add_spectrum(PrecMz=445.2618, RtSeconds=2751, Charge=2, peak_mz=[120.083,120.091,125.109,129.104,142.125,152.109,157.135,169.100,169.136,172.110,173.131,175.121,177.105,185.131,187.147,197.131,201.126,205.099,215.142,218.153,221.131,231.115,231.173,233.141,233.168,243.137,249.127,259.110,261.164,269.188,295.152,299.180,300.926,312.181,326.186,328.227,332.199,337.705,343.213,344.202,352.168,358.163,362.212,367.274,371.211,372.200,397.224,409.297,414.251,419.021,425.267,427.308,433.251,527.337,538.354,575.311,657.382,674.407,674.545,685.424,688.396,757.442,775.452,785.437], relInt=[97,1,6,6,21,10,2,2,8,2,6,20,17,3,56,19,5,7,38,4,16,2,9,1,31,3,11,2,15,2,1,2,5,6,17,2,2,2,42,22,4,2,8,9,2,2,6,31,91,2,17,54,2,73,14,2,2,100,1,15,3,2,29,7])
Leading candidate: GFFILHR - 98%
Modifications: none; Elemental formula: C44H64N12O8; Calculated monoisotopic mass: 888.4970 Da; Share of listed intensity explained: 25%; Bond coverage: 5 of 6; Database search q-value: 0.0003; Measured neutral mass: 888.509 Da; Residues whose order the peaks leave open: G1-F2
Fragment matches: [(120.083, "immonium F"), (175.121, "y1+"), (177.105, "a2+"), (205.099, "b2+"), (261.164, "y4-NH3++"), (295.152, "y2-NH3+"), (312.181, "y2+"), (343.213, "y5++"), (352.168, "b3+"), (425.267, "y3+"), (538.354, "y4+"), (685.424, "y5+")]
Likely co-fragmented peptide: LTFLAPAR [z=2] - b2+ 215.142, b3+ 362.212, y4+ 414.251, y5+ 527.337, y6+ 674.407, y7+ 775.452

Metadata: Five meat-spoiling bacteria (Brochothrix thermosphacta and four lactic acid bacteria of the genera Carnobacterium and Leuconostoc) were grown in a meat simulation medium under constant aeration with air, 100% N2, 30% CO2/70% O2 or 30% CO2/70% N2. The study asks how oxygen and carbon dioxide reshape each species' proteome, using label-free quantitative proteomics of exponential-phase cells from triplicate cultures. Protein digestion was performed with trypsin. Mass spectrometer Q Exactive HF-X, fragmentation HCD.